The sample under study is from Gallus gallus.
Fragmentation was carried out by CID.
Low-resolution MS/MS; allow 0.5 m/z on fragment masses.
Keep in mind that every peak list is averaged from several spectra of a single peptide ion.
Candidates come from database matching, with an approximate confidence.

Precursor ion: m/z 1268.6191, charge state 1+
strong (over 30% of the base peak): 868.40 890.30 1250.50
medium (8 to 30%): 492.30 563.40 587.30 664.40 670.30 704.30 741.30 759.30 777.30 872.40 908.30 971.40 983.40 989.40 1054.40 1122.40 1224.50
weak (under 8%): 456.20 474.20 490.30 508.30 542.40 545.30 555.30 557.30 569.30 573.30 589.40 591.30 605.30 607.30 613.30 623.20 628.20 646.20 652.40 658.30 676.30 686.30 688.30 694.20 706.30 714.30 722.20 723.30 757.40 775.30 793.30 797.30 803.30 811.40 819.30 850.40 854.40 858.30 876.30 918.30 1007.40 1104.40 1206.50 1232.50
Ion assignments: y4+ = 492.30 | y6+ = 664.40 | y8+ = 868.40 | y9+ = 983.40 | y10+ = 1054.40 | b8+ = 777.30 | b9+ = 908.30 | b11+ = 1122.40 | b6-H2O+ = 587.30 | b7-H2O+ = 688.30 | b8-H2O+ = 759.30 | b9-H2O+ = 890.30 | b10-H2O+ = 989.40 | b11-H2O+ = 1104.40 | parent-H2O+ = 1250.50
Peptide call: TIADGFTAMVDK (almost certain, 99%)
Chemical formula: C55H89N13O19S
Bonds covered: 7 of 11
Order not fixed by the main ion series: T1-I2, G5-F6, T7-A8, V10-D11